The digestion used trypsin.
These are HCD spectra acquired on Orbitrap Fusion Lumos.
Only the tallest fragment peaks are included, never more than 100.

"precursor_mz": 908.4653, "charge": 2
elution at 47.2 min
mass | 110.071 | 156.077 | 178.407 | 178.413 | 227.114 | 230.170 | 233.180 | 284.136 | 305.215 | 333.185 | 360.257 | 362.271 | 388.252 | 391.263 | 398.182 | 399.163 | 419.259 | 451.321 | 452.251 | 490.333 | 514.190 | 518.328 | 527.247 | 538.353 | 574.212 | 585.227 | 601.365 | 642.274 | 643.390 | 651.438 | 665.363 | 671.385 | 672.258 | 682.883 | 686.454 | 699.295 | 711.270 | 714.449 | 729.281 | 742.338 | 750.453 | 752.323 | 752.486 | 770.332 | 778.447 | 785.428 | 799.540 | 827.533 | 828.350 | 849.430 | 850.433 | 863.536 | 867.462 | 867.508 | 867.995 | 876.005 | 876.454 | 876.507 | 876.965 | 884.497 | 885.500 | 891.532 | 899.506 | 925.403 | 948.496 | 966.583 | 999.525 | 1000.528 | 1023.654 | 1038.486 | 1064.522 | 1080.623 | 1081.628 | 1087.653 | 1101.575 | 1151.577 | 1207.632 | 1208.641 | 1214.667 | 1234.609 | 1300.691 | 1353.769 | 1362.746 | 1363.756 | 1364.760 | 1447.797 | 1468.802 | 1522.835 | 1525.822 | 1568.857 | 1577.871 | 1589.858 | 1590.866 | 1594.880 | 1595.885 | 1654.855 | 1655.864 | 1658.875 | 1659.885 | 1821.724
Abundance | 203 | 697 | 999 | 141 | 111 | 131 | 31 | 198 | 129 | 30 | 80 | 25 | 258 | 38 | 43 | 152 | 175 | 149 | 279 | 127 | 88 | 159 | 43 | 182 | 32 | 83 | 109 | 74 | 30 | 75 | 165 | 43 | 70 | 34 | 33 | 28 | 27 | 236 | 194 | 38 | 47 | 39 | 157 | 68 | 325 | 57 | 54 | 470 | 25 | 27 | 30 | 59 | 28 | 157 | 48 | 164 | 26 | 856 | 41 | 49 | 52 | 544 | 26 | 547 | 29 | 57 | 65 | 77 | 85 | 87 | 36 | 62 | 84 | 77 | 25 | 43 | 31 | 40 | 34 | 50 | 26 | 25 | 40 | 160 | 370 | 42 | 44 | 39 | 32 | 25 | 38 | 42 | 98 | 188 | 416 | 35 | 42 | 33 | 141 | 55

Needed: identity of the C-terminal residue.
Histidine, H.

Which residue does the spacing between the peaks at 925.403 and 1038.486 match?
That is a gap of 113.083, so it matches leucine or isoleucine (L/I) (residue mass 113.084).

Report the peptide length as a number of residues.
Number of residues: 15.

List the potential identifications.
[TMTpro]-NVM[Oxidation]LLPVGSADDGAH
Certainty: near certain, 99%

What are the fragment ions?
mz,ion
156.077,y1 +H
227.114,y2 +A
284.136,y3 +G
399.163,y4 +D
514.190,y5 +D
585.227,y6 +A
672.258,y7 +S
729.281,y8 +G
828.350,y9 +V
925.403,y10 +P
1038.486,y11 +L
1151.577,y12 +L
419.259,b1 +[TMTpro]-N
518.328,b2 +V
665.363,b3 +M[Oxidation]
778.447,b4 +L
891.532,b5 +L
1087.653,b7 +PV
711.270,y8-18
1234.609,y13-64
601.365,b3-64
714.449,b4-64
827.533,b5-64
1023.654,b7-64
1353.769,b11-64
1468.802,b12-64
1525.822,b13-64
391.263,a1
490.333,a2
750.453,a4
863.536,a5
527.247,int. PVGSAD
110.071,imm H
305.215,intact tag

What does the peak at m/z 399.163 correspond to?
The peak at m/z 399.163 belongs to y4, i.e. the last 4 residues (DGAH), charge 1+.

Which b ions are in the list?
b1, b2, b3, b4, b5 and b7.